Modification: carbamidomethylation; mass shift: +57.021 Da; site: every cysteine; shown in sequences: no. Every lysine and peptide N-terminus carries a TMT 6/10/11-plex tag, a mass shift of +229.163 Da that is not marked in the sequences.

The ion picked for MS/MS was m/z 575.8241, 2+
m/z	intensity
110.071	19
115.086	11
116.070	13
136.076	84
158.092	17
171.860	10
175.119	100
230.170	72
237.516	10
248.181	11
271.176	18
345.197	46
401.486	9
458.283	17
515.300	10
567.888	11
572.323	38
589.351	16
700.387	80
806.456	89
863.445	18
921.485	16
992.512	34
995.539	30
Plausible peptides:
- DLGGQYLR	0.99
Monoisotopic mass: 1149.6345 Da | Explained intensity: 76% | Backbone bonds with an ion: 7 of 7 | From protein: Poly(U)-binding-splicing factor PUF60 (PUF60, Q9UHX1) | Location: 291-298 | Taxon: Homo sapiens | Measured neutral mass: 1149.634 Da | Order taken from the database: none
Peaks accounted for:
- 136.076: imm Y
- 158.092: y1-NH3
- 175.119: y1
- 230.170: intact tag
- 271.176: y2-NH3
- 345.197: b1
- 458.283: b2
- 515.300: b3
- 572.323: b4
- 700.387: b5
- 806.456: y7
- 863.445: b6

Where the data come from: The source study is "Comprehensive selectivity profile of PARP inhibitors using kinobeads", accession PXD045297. The biological material was derived from Homo sapiens. Sample details: material: lysate mix of HEK293, K-562, HepG2 cells and placenta; method: kinobeads pull-down, TMT labelled. Digestion was done with trypsin.